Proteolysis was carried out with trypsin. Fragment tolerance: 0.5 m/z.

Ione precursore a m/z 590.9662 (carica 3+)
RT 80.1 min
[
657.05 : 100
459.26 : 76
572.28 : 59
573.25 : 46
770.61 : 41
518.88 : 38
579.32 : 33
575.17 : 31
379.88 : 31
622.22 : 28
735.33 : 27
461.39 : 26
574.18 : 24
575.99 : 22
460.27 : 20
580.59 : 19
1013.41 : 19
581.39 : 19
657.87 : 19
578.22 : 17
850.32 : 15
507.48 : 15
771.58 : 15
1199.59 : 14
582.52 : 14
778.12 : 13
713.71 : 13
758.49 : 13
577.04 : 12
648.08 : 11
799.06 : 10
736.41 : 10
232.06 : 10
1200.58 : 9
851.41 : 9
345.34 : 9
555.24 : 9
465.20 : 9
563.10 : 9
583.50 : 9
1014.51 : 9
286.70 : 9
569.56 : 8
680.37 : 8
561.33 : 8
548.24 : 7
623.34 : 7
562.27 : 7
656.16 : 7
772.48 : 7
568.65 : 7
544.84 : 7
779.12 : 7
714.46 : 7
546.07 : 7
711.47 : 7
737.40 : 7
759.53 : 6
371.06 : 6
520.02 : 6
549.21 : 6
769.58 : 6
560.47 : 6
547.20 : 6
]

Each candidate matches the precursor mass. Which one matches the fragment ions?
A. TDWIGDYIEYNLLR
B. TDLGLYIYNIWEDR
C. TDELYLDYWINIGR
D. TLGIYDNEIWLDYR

C
Number of matched b and y ions: 4 for A, 2 for B, 18 for C and 3 for D.

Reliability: very likely
Peak identities:
232.06  y2
345.34  y3
459.26  y4
572.28  y5
286.70  y5(2+)
758.49  y6
379.88  y6(2+)
461.39  y7(2+)
518.88  y8(2+)
575.17  y9(2+)
778.12  y12(2+)
622.22  b5
735.33  b6
850.32  b7
1013.41  b8
507.48  b8(2+)
1199.59  b9
770.61  b12(2+)
799.06  b13(2+)
555.24  y5-NH3
657.05  y10(2+) or b10(2+)
713.71  b11(2+) or y11(2+)
460.27  y4 iso1
623.34  b5 iso1
736.41  b6 iso1
759.53  y6 iso1
851.41  b7 iso1
1014.51  b8 iso1
1200.58  b9 iso1